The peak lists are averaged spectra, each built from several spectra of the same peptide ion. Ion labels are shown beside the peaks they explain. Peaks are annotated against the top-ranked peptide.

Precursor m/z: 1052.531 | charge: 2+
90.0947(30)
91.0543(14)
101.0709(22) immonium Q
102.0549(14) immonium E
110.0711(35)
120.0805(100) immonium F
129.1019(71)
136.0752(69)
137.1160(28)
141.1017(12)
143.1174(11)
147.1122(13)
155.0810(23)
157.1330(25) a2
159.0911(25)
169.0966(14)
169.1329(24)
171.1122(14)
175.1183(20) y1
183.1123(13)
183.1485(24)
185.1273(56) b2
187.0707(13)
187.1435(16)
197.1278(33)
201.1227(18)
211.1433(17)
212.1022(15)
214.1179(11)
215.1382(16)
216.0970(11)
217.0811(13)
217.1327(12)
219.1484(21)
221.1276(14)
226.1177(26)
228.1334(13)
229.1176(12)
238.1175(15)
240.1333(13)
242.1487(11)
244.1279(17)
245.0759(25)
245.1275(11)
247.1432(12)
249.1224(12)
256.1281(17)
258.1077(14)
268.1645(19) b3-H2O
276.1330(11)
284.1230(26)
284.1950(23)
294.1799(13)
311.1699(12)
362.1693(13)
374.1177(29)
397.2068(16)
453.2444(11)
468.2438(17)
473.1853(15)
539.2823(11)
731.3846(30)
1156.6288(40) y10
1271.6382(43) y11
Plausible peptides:
* ALTFGN[Deamidated]LDDPNSEISQLLR (60%)
* another sequence or form (40%)

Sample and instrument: Species of origin: Escherichia coli. Frag. method: HCD.